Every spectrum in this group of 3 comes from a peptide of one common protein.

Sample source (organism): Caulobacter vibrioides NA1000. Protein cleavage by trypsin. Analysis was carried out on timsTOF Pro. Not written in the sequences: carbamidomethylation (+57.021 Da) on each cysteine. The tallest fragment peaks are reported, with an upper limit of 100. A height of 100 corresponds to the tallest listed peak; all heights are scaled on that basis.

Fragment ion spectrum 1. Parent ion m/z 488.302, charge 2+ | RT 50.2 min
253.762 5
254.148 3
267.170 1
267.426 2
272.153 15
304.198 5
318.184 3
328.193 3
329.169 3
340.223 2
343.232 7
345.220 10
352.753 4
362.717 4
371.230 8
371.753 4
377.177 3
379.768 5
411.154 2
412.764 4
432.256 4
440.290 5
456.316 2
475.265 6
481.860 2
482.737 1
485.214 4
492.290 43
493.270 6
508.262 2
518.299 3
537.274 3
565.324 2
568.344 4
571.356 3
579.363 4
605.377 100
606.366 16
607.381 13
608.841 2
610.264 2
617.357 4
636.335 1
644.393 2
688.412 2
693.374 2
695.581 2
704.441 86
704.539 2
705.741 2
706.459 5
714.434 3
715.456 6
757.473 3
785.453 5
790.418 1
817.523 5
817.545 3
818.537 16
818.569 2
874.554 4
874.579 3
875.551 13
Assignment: TGLVIFGLR
ID confidence: 0.99
Fragment ions:
mz,ion
254.148,b3-H2O
328.193,y3-NH3
343.232,a4
345.220,y3
371.230,b4
475.265,y4-NH3
492.290,y4
605.377,y5
688.412,b7
704.441,y6
817.523,y7
874.554,y8

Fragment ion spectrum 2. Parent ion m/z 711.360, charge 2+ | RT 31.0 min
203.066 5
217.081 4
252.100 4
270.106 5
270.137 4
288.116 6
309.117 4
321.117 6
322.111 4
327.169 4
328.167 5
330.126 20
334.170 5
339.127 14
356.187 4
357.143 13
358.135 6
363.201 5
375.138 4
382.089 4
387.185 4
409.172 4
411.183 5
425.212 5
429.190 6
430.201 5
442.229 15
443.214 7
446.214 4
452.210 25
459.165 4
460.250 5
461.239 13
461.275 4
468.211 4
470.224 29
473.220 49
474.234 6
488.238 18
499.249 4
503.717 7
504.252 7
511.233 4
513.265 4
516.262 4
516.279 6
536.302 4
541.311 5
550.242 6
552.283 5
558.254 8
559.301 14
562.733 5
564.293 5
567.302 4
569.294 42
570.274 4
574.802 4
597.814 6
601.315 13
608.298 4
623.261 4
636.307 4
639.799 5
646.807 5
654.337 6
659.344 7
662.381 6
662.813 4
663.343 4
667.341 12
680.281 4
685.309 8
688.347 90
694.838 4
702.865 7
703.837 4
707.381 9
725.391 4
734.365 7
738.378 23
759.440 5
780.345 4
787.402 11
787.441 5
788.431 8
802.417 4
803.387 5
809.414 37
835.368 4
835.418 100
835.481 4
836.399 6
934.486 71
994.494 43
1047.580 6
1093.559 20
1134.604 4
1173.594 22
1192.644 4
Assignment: EASSIVFSKPEVE
ID confidence: 0.99
Fragment ions:
mz,ion
270.106,b3-H2O
288.116,b3
357.143,b4-H2O
363.201,internal-FSK
442.229,internal-SKPE
460.250,internal-FSKP
470.224,b5-H2O
473.220,y4
488.238,b5
559.301,y10-NH3++
569.294,b6-H2O
601.315,y5
688.347,y6
734.365,b7
803.387,b8-H2O
835.418,y7
934.486,y8
1047.580,y9
1134.604,y10

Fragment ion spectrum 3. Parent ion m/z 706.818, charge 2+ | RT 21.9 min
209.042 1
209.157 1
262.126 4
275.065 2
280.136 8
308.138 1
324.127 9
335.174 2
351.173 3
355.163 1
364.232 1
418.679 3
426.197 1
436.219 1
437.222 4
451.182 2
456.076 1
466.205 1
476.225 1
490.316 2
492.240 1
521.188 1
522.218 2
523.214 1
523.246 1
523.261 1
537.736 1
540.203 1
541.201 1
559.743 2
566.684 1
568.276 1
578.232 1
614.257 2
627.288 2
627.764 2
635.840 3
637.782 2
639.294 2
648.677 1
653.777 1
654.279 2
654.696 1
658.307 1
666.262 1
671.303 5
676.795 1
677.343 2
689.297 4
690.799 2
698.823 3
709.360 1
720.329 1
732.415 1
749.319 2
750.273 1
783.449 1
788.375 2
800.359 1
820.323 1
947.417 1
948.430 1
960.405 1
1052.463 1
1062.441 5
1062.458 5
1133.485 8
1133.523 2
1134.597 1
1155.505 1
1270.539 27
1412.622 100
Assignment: AAHADFNYSTGMK
ID confidence: 0.99
Fragment ions:
mz,ion
262.126,b3-H2O
280.136,b3
324.127,internal-HAD
335.174,y3
351.173,b4
355.163,b7-H2O++
436.219,y4
466.205,b5
523.214,y9-NH3++
523.261,y5
540.203,internal-DFNY
671.303,y12++
800.359,y7
947.417,y8
1062.458,y9
1133.485,y10
1270.539,y11
1412.622,parent

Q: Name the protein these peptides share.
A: Cytochrome c2 (CCNA_03030, A0A0H3CC26).

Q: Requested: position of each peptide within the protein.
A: TGLVIFGLR (16-24), EASSIVFSKPEVE (25-37), AAHADFNYSTGMK (108-120).

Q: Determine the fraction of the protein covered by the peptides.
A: 35 of 228 amino acid residues (15%).